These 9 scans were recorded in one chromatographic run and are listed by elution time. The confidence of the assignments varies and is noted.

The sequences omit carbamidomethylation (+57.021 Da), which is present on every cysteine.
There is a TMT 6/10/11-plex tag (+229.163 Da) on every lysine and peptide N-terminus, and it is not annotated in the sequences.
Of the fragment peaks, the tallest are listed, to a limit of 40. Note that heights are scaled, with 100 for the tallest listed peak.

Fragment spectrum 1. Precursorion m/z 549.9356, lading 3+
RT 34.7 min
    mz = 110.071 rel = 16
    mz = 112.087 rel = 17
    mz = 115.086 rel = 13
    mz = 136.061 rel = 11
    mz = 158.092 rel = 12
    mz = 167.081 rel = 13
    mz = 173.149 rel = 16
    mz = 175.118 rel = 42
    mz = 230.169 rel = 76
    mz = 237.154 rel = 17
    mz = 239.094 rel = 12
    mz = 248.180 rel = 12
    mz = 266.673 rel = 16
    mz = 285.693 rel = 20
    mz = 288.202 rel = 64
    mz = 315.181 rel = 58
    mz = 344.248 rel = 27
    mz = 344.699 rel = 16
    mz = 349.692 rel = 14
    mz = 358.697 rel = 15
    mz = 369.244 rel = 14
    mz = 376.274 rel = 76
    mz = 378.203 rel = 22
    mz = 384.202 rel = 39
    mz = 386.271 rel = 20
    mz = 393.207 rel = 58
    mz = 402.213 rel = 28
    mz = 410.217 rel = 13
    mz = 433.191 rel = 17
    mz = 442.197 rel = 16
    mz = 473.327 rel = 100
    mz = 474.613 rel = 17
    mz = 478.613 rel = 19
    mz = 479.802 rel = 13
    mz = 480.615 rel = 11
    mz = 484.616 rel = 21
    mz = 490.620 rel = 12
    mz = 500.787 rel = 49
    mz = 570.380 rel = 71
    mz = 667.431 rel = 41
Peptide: SRSS(ph)SS(ph)PPPK [65%]; else SRS(ph)SSS(ph)PPPK [20%]; else S(ph)RSSSS(ph)PPPK [5%]; else SRSSS(ph)S(ph)PPPK [5%]
Protein: Serine/arginine repetitive matrix protein 2 (SRRM2, Q9UQ35)
Residues: 815-824
Species: Homo sapiens
Observed mass: 1646.785 Da
Assignments for the first candidate: 376.27 (y1), 473.33 (y2), 570.38 (y3), 285.69 (y3^2+), 667.43 (y4), 237.15 (b2^2+), 315.18 (b4-H3PO4^2+), 358.70 (b5-H3PO4^2+), 442.20 (b6-H3PO4^2+), 112.09 (immonium R-NH3), 230.17 (cleaved tag)

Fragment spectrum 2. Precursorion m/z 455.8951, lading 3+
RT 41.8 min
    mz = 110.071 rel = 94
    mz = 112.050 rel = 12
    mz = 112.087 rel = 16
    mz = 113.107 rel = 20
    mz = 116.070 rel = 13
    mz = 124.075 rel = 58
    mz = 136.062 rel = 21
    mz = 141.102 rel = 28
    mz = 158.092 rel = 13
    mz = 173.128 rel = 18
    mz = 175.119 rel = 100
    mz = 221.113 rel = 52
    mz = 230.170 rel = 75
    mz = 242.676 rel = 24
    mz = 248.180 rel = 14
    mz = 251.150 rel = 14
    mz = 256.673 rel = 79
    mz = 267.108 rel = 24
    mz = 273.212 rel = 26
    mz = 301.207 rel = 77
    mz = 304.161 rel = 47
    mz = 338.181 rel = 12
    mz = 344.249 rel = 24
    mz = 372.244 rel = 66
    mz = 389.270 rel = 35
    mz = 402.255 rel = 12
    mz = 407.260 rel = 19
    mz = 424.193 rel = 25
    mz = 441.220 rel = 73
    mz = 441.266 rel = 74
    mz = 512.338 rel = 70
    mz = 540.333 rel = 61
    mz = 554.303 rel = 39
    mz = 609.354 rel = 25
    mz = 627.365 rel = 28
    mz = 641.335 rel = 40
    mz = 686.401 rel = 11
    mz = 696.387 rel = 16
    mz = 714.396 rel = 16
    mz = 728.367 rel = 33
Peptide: AAS(ph)VSSLHER [99%]
Protein: Kinesin-like protein KIF1A (KIF1A, Q12756)
Residues: 414-423
Species: Homo sapiens
Observed mass: 1364.663 Da
Residues the ladder does not order: S3-V4
Assignments: 175.12 (y1), 304.16 (y2), 441.22 (y3), 221.11 (y3^2+), 554.30 (y4), 641.34 (y5), 728.37 (y6), 301.21 (b1), 372.24 (b2), 158.09 (y1-NH3), 424.19 (y3-NH3), 441.27 (b3-H3PO4), 540.33 (b4-H3PO4), 627.37 (b5-H3PO4), 714.40 (b6-H3PO4), 273.21 (a1), 344.25 (a2), 251.15 (LH internal), 267.11 (HE internal), 338.18 (SLH internal), 110.07 (immonium H), 112.09 (immonium R-NH3), 230.17 (cleaved tag)

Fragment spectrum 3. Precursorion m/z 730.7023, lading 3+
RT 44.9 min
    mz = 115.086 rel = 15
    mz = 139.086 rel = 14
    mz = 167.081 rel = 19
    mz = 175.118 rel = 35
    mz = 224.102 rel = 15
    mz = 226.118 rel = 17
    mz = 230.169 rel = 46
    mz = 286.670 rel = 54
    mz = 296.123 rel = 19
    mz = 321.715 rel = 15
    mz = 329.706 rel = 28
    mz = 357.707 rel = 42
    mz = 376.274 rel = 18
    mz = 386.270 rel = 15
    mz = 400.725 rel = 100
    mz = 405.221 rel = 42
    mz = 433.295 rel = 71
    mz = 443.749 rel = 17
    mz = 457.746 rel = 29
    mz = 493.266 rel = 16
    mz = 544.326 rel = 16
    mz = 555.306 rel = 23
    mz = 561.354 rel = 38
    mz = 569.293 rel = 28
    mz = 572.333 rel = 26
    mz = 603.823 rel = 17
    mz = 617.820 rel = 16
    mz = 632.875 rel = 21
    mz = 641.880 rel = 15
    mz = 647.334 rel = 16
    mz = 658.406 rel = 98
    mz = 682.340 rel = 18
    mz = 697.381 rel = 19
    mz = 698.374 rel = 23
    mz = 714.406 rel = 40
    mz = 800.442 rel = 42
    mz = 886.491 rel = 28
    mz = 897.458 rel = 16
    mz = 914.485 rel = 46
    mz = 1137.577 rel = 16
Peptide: RVNDAEPGS(ph)PEAPQGK [99%]
Protein: ATP-dependent RNA helicase DDX51 (DDX51, Q8N8A6)
Residues: 75-90
Species: Homo sapiens
Observed mass: 2189.085 Da
Residues the ladder does not order: V2-D4, A5-E6, P7-A12
Assignments: 376.27 (y1), 433.30 (y2), 561.35 (y3), 658.41 (y4), 329.71 (y4^2+), 386.27 (b1), 714.41 (b4), 357.71 (b4^2+), 914.49 (b6), 457.75 (b6^2+), 544.33 (y3-NH3), 697.38 (b4-NH3), 897.46 (b6-NH3), 1137.58 (b9-H3PO4), 569.29 (b9-H3PO4^2+), 617.82 (b10-H3PO4^2+), 682.34 (b11-H3PO4^2+), 886.49 (a6), 226.12 (PQ internal), 230.17 (cleaved tag)

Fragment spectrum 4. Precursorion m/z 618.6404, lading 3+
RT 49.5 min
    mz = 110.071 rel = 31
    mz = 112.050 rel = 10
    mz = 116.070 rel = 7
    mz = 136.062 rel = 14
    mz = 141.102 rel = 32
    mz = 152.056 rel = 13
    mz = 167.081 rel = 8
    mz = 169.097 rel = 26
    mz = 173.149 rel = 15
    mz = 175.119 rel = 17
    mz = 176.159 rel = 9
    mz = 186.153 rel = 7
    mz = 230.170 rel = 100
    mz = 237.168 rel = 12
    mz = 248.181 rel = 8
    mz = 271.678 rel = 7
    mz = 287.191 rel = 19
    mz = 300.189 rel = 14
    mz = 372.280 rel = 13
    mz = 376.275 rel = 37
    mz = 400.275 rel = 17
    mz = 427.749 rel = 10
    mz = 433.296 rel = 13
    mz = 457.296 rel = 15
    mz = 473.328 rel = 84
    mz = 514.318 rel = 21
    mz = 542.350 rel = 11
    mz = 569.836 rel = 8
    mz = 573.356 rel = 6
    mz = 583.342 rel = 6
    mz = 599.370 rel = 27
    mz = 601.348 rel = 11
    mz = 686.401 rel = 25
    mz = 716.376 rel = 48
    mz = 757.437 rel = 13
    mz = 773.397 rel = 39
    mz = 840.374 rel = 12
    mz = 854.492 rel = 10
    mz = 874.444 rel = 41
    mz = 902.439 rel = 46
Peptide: GLGGSDGEPASGS(ph)PK [99%]
Protein: Pecanex-like protein 3 (PCNX3, Q9H6A9)
Residues: 1943-1957
Species: Homo sapiens
Observed mass: 1852.899 Da
Residues the ladder does not order: P9-S13
Assignments: 376.28 (y1), 473.33 (y2), 237.17 (y2^2+), 287.19 (b1), 400.28 (b2), 457.30 (b3), 514.32 (b4), 601.35 (b5), 716.38 (b6), 773.40 (b7), 902.44 (b8), 542.35 (y3-H3PO4), 271.68 (y3-H3PO4^2+), 599.37 (y4-H3PO4), 300.19 (y4-H3PO4^2+), 686.40 (y5-H3PO4), 757.44 (y6-H3PO4), 854.49 (y7-H3PO4), 427.75 (y7-H3PO4^2+), 583.34 (b5-H2O), 372.28 (a2), 573.36 (a5), 874.44 (a8), 141.10 (PA-CO internal), 169.10 (PA internal), 230.17 (cleaved tag)

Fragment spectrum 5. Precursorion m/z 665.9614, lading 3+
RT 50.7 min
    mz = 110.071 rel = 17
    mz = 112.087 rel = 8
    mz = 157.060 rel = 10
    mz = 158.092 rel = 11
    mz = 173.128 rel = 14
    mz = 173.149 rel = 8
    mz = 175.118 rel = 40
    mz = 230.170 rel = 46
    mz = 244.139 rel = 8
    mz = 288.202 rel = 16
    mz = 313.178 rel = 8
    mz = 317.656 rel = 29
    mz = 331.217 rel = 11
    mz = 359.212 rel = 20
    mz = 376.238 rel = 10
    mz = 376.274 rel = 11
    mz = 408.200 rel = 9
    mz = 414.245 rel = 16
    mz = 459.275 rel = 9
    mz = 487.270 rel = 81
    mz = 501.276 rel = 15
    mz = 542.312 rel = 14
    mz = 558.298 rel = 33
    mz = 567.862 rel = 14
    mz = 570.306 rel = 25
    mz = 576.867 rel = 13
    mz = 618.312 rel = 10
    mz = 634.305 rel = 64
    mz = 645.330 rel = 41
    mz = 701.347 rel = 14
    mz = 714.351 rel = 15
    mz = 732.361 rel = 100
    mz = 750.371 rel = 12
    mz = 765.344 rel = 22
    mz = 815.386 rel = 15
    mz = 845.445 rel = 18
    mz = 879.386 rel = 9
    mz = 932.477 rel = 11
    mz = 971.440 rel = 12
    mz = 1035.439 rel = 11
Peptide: EQM(ox)MNSSISSGSGS(ph)LR [95%]; else EQM(ox)MNSSISSGS(ph)GSLR [5%]
Protein: Disks large homolog 1 (DLG1, Q12959)
Residues: 562-577
Species: Homo sapiens
Observed mass: 1994.862 Da
Residues the ladder does not order: S6-S14
Assignments for the first candidate: 175.12 (y1), 288.20 (y2), 359.21 (b1), 487.27 (b2), 634.31 (b3), 765.34 (b4), 879.39 (b5), 158.09 (y1-NH3), 414.25 (y4-H3PO4), 501.28 (y5-H3PO4), 558.30 (y6-H3PO4), 645.33 (y7-H3PO4), 732.36 (y8-H3PO4), 845.45 (y9-H3PO4), 932.48 (y10-H3PO4), 570.31 (b3-CH4SO), 701.35 (b4-CH4SO), 815.39 (b5-CH4SO), 1035.44 (b7-H2O), 331.22 (a1), 459.28 (a2), 112.09 (immonium R-NH3), 230.17 (cleaved tag)

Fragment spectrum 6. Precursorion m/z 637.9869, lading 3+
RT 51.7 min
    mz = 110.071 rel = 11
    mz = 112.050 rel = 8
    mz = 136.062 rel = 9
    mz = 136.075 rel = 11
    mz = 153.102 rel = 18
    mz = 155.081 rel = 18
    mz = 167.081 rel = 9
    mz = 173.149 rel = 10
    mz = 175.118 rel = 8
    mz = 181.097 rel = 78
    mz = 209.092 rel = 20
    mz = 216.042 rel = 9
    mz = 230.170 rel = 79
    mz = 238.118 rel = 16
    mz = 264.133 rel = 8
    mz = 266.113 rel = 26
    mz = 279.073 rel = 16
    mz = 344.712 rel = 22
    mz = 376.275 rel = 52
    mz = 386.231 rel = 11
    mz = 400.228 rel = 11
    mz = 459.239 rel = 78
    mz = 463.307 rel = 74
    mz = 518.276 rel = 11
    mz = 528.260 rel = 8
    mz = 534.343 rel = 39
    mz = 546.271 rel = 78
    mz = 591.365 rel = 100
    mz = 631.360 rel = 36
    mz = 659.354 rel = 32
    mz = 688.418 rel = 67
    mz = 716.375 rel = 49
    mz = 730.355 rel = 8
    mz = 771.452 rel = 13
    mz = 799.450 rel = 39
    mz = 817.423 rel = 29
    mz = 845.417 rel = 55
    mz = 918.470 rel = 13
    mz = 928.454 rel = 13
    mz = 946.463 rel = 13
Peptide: GGDSIGETPT(ph)PGASK [98%]
Protein: Splicing factor 3B subunit 1 (SF3B1, O75533)
Residues: 319-333
Species: Homo sapiens
Observed mass: 1910.939 Da
Residues the ladder does not order: G1-D3, P9-T10
Assignments: 376.28 (y1), 463.31 (y2), 534.34 (y3), 591.37 (y4), 688.42 (y5), 344.71 (y5^2+), 459.24 (b3), 546.27 (b4), 659.35 (b5), 716.38 (b6), 845.42 (b7), 946.46 (b8), 771.45 (y6-H3PO4), 386.23 (y6-H3PO4^2+), 528.26 (b4-H2O), 928.45 (b8-H2O), 518.28 (a4), 631.36 (a5), 817.42 (a7), 918.47 (a8), 155.08 (PG internal), 279.07 (PT(ph) internal), 230.17 (cleaved tag)

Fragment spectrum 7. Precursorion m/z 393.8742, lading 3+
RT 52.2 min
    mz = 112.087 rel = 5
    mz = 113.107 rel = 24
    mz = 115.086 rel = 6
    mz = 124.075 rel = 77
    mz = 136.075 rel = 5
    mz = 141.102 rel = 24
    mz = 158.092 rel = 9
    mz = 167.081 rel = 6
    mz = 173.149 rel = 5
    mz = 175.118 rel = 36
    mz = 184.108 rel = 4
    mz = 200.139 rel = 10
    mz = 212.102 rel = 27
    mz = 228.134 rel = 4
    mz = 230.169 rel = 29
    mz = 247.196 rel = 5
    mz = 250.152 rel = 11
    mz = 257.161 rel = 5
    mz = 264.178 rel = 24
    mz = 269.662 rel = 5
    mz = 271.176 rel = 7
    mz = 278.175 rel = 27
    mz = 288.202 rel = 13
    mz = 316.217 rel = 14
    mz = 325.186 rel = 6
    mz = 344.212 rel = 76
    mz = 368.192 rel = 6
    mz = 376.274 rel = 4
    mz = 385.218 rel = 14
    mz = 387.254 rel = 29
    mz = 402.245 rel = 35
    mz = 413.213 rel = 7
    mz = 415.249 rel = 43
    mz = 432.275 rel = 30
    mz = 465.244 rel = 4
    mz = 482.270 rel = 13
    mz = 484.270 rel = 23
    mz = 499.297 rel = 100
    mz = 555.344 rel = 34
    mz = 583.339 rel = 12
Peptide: NAS(ph)VPNLR [99%]
Protein: Mitochondrial fission regulator 1-like (MTFR1L, Q9H019)
Residues: 101-108
Species: Homo sapiens
Observed mass: 1178.601 Da
Residues the ladder does not order: S3-V4
Assignments: 175.12 (y1), 288.20 (y2), 402.25 (y3), 499.30 (y4), 250.15 (y4^2+), 344.21 (b1), 415.25 (b2), 158.09 (y1-NH3), 271.18 (y2-NH3), 385.22 (y3-NH3), 482.27 (y4-NH3), 484.27 (b3-H3PO4), 583.34 (b4-H3PO4), 316.22 (a1), 387.25 (a2), 184.11 (PN-CO internal), 200.14 (NL-CO internal), 212.10 (PN internal), 228.13 (NL internal), 325.19 (PNL internal), 112.09 (immonium R-NH3), 230.17 (cleaved tag)

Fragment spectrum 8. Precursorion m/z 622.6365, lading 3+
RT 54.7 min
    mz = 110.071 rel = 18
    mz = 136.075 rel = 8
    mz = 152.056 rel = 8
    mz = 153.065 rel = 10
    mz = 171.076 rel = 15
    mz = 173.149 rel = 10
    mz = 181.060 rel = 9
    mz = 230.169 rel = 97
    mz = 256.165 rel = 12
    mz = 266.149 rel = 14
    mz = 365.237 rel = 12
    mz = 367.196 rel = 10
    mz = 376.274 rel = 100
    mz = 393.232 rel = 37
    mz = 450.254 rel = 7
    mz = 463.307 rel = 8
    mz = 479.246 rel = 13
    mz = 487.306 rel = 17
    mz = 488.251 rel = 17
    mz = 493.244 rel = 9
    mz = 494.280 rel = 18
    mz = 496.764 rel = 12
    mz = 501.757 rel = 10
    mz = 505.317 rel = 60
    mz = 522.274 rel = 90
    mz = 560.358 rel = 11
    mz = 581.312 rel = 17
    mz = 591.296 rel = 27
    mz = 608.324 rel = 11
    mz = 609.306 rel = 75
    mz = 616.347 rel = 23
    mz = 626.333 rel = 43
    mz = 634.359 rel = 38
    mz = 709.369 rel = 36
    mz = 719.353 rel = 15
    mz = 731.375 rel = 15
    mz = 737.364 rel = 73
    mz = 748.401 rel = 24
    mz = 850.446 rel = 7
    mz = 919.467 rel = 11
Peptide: YESQLS(ph)TNEEK [90%]; else YESQLST(ph)NEEK [10%]
Protein: Zinc transporter ZIP6 (SLC39A6, Q13433)
Residues: 473-483
Species: Homo sapiens
Observed mass: 1864.888 Da
Residues the ladder does not order: S6-T7
Assignments for the first candidate: 376.27 (y1), 505.32 (y2), 634.36 (y3), 748.40 (y4), 393.23 (b1), 522.27 (b2), 609.31 (b3), 737.36 (b4), 850.45 (b5), 487.31 (y2-H2O), 616.35 (y3-H2O), 731.38 (y4-NH3), 591.30 (b3-H2O), 719.35 (b4-H2O), 919.47 (b6-H3PO4), 365.24 (a1), 494.28 (a2), 581.31 (a3), 709.37 (a4), 136.08 (immonium Y), 230.17 (cleaved tag)

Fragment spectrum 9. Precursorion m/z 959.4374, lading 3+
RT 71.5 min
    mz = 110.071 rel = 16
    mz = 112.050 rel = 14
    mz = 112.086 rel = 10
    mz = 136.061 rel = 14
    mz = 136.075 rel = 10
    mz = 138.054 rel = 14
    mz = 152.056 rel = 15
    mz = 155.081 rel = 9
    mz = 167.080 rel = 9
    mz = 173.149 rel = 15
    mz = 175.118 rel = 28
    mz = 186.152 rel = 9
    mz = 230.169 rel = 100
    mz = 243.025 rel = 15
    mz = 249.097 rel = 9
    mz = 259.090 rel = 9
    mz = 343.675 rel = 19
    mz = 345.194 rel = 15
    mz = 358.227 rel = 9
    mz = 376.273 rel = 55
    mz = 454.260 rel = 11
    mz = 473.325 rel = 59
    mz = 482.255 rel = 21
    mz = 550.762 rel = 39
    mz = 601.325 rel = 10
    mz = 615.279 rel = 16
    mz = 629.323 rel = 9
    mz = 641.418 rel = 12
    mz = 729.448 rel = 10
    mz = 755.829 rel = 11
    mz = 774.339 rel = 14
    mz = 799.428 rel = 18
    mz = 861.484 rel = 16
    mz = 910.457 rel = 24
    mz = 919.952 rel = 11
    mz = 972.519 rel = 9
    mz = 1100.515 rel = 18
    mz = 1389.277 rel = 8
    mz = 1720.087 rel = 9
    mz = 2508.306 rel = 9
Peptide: DHFGLEGDEESTM(ox)LEDSVS(ph)PK [60%]; else DHFGLEGDEES(ph)TM(ox)LEDSVSPK [20%]; else DHFGLEGDEEST(ph)M(ox)LEDSVSPK [15%]
Protein: Talin-1 (TLN1, Q9Y490)
Residues: 407-427
Species: Homo sapiens
Observed mass: 2875.290 Da
Assignments for the first candidate: 376.27 (y1), 473.33 (y2), 345.19 (b1), 482.26 (b2), 629.32 (b3), 343.68 (b4^2+), 799.43 (b5), 1100.52 (b8), 550.76 (b8^2+), 615.28 (b9^2+), 641.42 (y4-H3PO4), 972.52 (y7-H3PO4), 910.46 (b6-H2O), 454.26 (a2), 601.33 (a3), 259.09 (EE internal), 110.07 (immonium H), 230.17 (cleaved tag)

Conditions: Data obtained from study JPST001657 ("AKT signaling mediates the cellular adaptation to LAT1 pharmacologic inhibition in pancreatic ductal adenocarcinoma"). organism=Homo sapiens. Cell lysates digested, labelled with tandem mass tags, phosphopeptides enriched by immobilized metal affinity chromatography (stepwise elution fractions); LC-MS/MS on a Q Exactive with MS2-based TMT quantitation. Digestion: trypsin. Instrument = Q Exactive.